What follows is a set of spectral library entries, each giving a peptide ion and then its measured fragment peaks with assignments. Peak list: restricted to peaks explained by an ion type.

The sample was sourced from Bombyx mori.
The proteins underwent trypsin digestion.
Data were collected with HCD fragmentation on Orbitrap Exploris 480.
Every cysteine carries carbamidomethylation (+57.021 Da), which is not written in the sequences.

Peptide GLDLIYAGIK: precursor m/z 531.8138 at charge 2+
```
(129.10,14) (y1-H2O)
(130.09,9) (y1-NH3)
(136.08,20) (immonium Y)
(143.12,100) (a2)
(147.11,23) (y1)
(171.11,36) (b2)
(201.12,14) (int(LD-CO))
(229.12,13) (int(LD))
(235.11,3) (int(YA))
(260.20,5) (y2)
(286.14,37) (b3)
(292.13,9) (int(YAG))
(317.22,13) (y3)
(342.20,9) (int(LDL))
(371.23,5) (y4-NH3)
(388.26,17) (y4)
(399.23,6) (b4)
(405.21,8) (int(IYAG))
(505.26,2) (int(DLIY))
(551.32,34) (y5)
(664.41,32) (y6)
(777.49,16) (y7)
(892.52,34) (y8)
```
Confidence in the match: 0.99

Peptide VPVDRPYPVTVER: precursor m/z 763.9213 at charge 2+
```
(157.11,6) (y1-H2O)
(158.09,6) (y1-NH3)
(169.13,16) (a2)
(175.12,78) (y1)
(197.13,17) (b2)
(287.14,9) (y2-NH3)
(411.22,5) (b4)
(462.75,5) (b8++)
(487.25,7) (y4-NH3)
(504.27,9) (y4)
(550.30,11) (b5-NH3)
(553.81,6) (b10-H2O++)
(558.81,100) (y9++)
(562.81,5) (b10++)
(567.33,24) (b5)
(700.40,16) (y6)
(705.87,21) (y12-NH3++)
(714.38,10) (y12++)
(754.92,26) (precursor-H2O++)
(755.41,49) (precursor-NH3++)
(827.44,8) (b7)
(960.52,67) (y8)
(1023.57,8) (b9)
(1099.60,5) (y9-NH3)
(1124.61,10) (b10)
(1195.68,5) (a11)
(1214.62,15) (y10-NH3)
(1223.68,7) (b11)
(1313.68,8) (y11-NH3)
(1324.73,12) (a12)
(1352.72,32) (b12)
(1410.76,5) (y12-NH3)
```
Confidence in the match: 0.99

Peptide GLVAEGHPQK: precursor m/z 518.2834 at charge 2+
```
(110.07,26) (immonium H)
(129.10,39) (y1-H2O)
(130.09,11) (y1-NH3)
(143.12,94) (a2)
(147.11,22) (y1)
(171.11,66) (b2)
(226.12,17) (int(PQ))
(258.15,7) (y2-NH3)
(270.18,27) (b3)
(275.17,5) (y2)
(324.13,7) (int(EGH))
(341.22,4) (b4)
(354.21,5) (y3-H2O)
(372.23,70) (y3)
(383.70,18) (y7++)
(395.17,17) (int(AEGH))
(433.23,17) (y8++)
(566.31,24) (y5)
(636.35,4) (a7)
(664.35,4) (b7)
(677.34,7) (y6-H2O)
(695.35,37) (y6)
(748.38,5) (y7-H2O)
(749.36,4) (y7-NH3)
(766.39,100) (y7)
(865.45,40) (y8)
```
Confidence in the match: 0.99

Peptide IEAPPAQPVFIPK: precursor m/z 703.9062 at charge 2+
```
(147.11,27) (y1)
(169.10,23) (int(AP))
(169.13,6) (int(PV-CO))
(183.15,7) (int(IP-CO))
(195.11,6) (int(PP))
(197.13,9) (int(PV))
(211.14,8) (int(IP))
(215.14,38) (a2)
(226.16,13) (y2-H2O)
(243.13,63) (b2)
(244.17,98) (y2)
(266.15,7) (int(APP))
(297.15,13) (int(PAQ))
(314.17,11) (b3)
(344.20,11) (int(PVF))
(357.25,6) (y3)
(394.21,27) (int(PPAQ))
(457.29,10) (int(PVFI))
(498.80,13) (y9++)
(547.33,100) (y10++)
(590.33,10) (int(PPAQPV))
(640.35,11) (int(PAQPVF))
(700.44,23) (y6)
(707.37,5) (b7)
(899.54,7) (y8)
(996.59,46) (y9)
(1093.64,32) (y10)
(1164.68,11) (y11)
```
Confidence in the match: 0.99